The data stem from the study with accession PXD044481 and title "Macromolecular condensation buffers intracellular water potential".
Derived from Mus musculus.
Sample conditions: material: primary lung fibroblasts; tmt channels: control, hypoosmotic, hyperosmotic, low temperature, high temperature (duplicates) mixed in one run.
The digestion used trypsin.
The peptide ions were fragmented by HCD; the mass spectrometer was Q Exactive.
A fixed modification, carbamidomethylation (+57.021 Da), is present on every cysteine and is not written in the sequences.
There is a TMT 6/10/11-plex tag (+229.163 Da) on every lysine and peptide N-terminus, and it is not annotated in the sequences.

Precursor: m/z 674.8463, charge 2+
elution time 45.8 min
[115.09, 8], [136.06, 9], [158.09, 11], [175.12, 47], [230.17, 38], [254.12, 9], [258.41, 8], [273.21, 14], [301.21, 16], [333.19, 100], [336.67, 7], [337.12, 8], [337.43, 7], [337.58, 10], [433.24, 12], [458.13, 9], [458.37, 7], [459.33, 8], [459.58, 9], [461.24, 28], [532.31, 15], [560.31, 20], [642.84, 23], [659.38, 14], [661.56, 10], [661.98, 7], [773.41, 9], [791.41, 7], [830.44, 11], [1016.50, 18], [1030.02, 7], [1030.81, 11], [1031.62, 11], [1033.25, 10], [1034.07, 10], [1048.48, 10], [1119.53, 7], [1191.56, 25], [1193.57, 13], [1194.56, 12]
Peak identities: y1 = 175.12 | y3 = 333.19 | y10 = 1048.48 | b1 = 301.21 | b2 = 461.24 | b3 = 560.31 | b4 = 659.38 | b5 = 773.41 | b6 = 830.44 | b8 = 1016.50 | y1-NH3 = 158.09 | a1 = 273.21 | a2 = 433.24 | a3 = 532.31 | whole tag = 230.17
Likeliest peptide: ACVVNGADGTR 99%
Modifications: only the fixed ones
Precursor mass error: +0.9 ppm
Backbone bonds with an ion: 8 of 10
Protein match: F-box only protein 38 (Fbxo38, Q8BMI0)
Position in protein: 808-818